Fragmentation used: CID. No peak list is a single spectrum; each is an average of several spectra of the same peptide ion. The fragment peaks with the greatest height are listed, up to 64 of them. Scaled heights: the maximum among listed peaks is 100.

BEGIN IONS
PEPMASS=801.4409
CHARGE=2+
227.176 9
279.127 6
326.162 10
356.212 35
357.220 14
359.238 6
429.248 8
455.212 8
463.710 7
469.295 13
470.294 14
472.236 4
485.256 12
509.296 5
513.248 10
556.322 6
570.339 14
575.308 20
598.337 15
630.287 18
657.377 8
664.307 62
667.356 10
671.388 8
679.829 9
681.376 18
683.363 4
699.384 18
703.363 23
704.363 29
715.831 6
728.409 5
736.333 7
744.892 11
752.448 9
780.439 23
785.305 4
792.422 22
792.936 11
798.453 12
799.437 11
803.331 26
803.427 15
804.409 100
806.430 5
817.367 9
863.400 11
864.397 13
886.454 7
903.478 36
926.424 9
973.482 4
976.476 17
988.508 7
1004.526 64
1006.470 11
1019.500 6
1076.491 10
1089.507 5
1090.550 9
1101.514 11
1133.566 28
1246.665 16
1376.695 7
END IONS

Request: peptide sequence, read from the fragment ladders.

Taking the precursor at m/z 801.4409 with its charge of 2+, we get a neutral mass of 1600.867 Da.

The y series is read from the C-terminus and starts from water plus a proton (19.018):
y(n) 359.238: +340.220 = an open gap
y(n) 575.308: +216.070 = a gap that may be D + T, or E + S (this step gives no order)
y(n) 703.363: +128.055 = Q
y(n) 804.409: +101.046 = T
y(n) 903.478: +99.069 = V
y(n) 1004.526: +101.048 = T
y(n) 1133.566: +129.040 = E
y(n) 1246.665: +113.099 = L/I
Last y ion to MH+: 355.21 = an open gap

From the N-terminus, the b series, with one proton (1.007) as its origin:
b2 227.176: +226.169 = perhaps L/I + L/I
b3 356.212: +129.036 = E
b4 469.295: +113.083 = L/I
b5 598.337: +129.042 = E
b6 699.384: +101.047 = T
b7 798.453: +99.069 = V

Together the steps give {226.169}ELETVTQ{216.070}{340.220}, with each open stretch written as its mass. Read L as L or I.

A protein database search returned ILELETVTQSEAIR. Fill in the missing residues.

- IL: calculated 226.168, observed 226.169
- SE: calculated 216.075, observed 216.070
- AIR: calculated 340.222, observed 340.220
The peptide's calculated mass is 1600.867 Da.

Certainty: 99%
Peak assignments: y3 359.238, y5 575.308, y6 703.363, y7 804.409, y8 903.478, y9 1004.526, y10 1133.566, y11 1246.665, y13^2 744.892, b2 227.176, b3 356.212, b4 469.295, b5 598.337, b6 699.384, b7 798.453, y8-17 886.454, y12-17^2 679.829, b6-18 681.376, b7-18 780.439, a5 570.339, a6 671.388, prec-18^2 792.422, internal LELE 485.256, b3 13C 357.220, prec-18^2 13C 792.936